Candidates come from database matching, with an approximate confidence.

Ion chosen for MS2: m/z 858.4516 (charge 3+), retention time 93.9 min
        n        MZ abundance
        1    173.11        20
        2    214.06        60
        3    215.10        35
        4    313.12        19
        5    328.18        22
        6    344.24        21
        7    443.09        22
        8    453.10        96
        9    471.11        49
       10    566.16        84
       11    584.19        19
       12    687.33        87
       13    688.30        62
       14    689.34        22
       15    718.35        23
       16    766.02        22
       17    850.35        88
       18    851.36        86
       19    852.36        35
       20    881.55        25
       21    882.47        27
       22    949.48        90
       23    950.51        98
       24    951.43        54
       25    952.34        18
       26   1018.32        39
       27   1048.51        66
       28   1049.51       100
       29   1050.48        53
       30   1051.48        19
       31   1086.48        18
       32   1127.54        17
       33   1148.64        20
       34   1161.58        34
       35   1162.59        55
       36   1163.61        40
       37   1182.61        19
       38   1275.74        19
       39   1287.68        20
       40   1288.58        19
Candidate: VNVEDAGGETLGR[+0.9840]LLVVYPWTQR
Probability: 75%
Could also be: something else (confidence 25%)
Observed mass: 2572.333 Da
Assigned peaks: y(5) = 687.33 | y(5) 2+ = 344.24 | y(6) +Y = 850.35 | y(7) +V = 949.48 | y(8) +V = 1048.51 | y(9) +L = 1161.58 | b(2) +VN = 214.06 | b(3) +V = 313.12 | b(21)-NH3 2+ or b(21)-H2O 2+ = 1127.54

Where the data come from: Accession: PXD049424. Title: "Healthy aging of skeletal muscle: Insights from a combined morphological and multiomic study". Sampled organism(s): Homo sapiens. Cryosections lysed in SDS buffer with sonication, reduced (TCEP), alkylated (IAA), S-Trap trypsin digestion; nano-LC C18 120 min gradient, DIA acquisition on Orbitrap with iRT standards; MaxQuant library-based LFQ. Sample details: material: skeletal muscle biopsy; clinical group: healthy (no neuromuscular disorder); extract: whole tissue protein lysate, tryptic digest. Cleaved with trypsin. Instrument: Orbitrap Fusion Lumos (fragmentation by HCD). Expect fragment mass errors of up to 0.5 m/z.